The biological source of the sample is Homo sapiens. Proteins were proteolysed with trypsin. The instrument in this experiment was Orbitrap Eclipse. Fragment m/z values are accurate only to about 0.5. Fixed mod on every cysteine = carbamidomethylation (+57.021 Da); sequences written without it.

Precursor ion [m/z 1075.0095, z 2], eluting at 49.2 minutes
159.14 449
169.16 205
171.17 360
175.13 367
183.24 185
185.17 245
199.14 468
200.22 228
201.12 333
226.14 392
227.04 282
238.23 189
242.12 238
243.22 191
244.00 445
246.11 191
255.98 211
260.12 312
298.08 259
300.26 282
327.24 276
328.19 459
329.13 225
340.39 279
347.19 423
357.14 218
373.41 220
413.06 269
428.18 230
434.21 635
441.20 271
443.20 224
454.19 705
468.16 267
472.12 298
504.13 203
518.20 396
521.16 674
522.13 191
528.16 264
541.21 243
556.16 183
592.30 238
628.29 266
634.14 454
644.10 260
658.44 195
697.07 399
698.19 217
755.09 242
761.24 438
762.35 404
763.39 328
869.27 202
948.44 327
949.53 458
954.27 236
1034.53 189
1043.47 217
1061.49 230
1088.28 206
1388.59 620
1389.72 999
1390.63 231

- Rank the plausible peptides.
  KDPTGM(+15.99)DPDDIWQLSSSLK
ID confidence: 99%
Also possible: none in contention

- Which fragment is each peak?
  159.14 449 W immonium
169.16 205 none
171.17 360 none
175.13 367 none
183.24 185 none
185.17 245 none
199.14 468 none
200.22 228 none
201.12 333 none
226.14 392 none
227.04 282 none
238.23 189 none
242.12 238 y2-H2O
243.22 191 none
244.00 445 b2
246.11 191 none
255.98 211 none
260.12 312 y2
298.08 259 none
300.26 282 none
327.24 276 none
328.19 459 none
329.13 225 none
340.39 279 none
347.19 423 y3
357.14 218 none
373.41 220 none
413.06 269 none
428.18 230 none
434.21 635 y4
441.20 271 none
443.20 224 none
454.19 705 none
468.16 267 none
472.12 298 none
504.13 203 y5-NH3
518.20 396 none
521.16 674 y5
522.13 191 y5 M+1
528.16 264 none
541.21 243 none
556.16 183 none
592.30 238 none
628.29 266 b6-H2O
634.14 454 y6
644.10 260 none
658.44 195 none
697.07 399 none
698.19 217 none
755.09 242 none
761.24 438 b7
762.35 404 none
763.39 328 none
869.27 202 none
948.44 327 y8
949.53 458 none
954.27 236 none
1034.53 189 none
1043.47 217 y9-H2O
1061.49 230 y9
1088.28 206 b10
1388.59 620 y12
1389.72 999 none
1390.63 231 none

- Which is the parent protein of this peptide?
  Signal peptidase complex subunit 2 (SPCS2, Q15005), residues 146 to 164.

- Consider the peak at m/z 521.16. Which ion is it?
  m/z 521.16 is identified as y5, representing the last 5 residues (SSSLK), charge 1+.